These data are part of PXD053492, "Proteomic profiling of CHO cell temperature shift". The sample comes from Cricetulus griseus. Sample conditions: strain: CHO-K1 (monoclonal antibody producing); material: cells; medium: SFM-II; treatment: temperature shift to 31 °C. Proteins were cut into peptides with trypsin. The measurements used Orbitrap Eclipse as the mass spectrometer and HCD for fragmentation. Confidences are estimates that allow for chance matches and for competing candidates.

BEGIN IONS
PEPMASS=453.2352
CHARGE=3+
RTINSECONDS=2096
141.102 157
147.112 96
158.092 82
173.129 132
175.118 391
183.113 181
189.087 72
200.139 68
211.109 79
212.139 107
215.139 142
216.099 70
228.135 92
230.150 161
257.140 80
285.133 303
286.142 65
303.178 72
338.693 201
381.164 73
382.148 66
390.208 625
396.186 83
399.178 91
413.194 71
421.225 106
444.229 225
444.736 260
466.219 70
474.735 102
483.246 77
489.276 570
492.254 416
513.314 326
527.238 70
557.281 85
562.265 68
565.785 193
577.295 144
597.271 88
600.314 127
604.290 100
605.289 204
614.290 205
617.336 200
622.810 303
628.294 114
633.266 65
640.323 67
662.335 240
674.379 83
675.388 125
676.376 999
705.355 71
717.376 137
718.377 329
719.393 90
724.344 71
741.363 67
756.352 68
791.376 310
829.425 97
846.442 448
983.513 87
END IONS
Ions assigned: 175.118 (y1), 303.178 (y2), 390.208 (y3), 489.276 (y4), 617.336 (y5), 718.377 (y6), 846.442 (y7), 983.513 (y8), 492.254 (y8^2+), 565.785 (y9^2+), 622.810 (y10^2+), 228.135 (b2), 640.323 (b5), 741.363 (b6), 158.092 (y1-NH3), 600.314 (y5-NH3), 829.425 (y7-NH3), 483.246 (y8-H2O^2+), 557.281 (y9-NH3^2+), 614.290 (y10-NH3^2+), 211.109 (b2-NH3), 724.344 (b6-NH3), 200.139 (a2), 216.099 (internal SQ), 257.140 (internal FH-CO), 285.133 (internal FH), 399.178 (internal NFH), 413.194 (internal FHQ), 527.238 (internal NFHQ)
Sequence: LNFHQTQVSQR - firm, 99%
Modified residues: none | Calculated mass: 1356.6898 Da | Error: -4.5 ppm | Explained intensity: 50% | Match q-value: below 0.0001 | Source protein: FAST kinase domain-containing protein 4 (Tbrg4, G3HMC7) | Position in protein: 303-313 | Protein's organism: Cricetulus griseus | Measured neutral mass: 1356.684 Da